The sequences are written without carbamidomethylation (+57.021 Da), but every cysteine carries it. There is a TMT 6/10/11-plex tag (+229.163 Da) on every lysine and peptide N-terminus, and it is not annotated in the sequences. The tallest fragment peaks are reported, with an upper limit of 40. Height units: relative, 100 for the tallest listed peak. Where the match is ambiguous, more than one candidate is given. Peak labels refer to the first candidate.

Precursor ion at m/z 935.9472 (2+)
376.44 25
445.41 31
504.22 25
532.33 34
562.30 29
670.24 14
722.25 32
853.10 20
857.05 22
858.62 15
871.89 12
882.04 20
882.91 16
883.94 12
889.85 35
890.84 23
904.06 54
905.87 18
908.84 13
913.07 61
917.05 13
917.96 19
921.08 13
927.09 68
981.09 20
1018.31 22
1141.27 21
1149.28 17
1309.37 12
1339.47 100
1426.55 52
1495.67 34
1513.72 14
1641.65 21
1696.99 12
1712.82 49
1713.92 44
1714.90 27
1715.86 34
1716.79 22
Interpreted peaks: 376.44: y1; 445.41: b2; 504.22: a3; 532.33: b3; 562.30: y3; 670.24: y9++; 722.25: y4; 853.10: y5; 927.09: precursor-H2O++; 1018.31: b7; 1141.27: y7; 1149.28: b8; 1309.37: b9; 1339.47: y9; 1426.55: y10; 1495.67: b11
Proposed peptide: SQSPTCQMCGEK (0.99)
Formula: C69[13C]8H129N19[15N]2O26S3
Intensity explained: 48%
Bond coverage: 7 of 11
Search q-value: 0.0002
Taxon: Homo sapiens
Observed mass: 1869.880 Da

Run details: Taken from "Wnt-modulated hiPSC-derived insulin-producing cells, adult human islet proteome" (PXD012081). The sample originates from Homo sapiens. Experimental condition: run type: fraction series; material: hiPSC-derived pancreatic endocrine cells and adult pancreatic islets (mixed in TMT pool); extract: basic pH reversed-phase peptide fraction. Proteolysis was carried out with trypsin. Spectra were acquired by CID fragmentation; the instrument was Orbitrap Fusion. Low-resolution MS/MS; allow 0.5 m/z on fragment masses.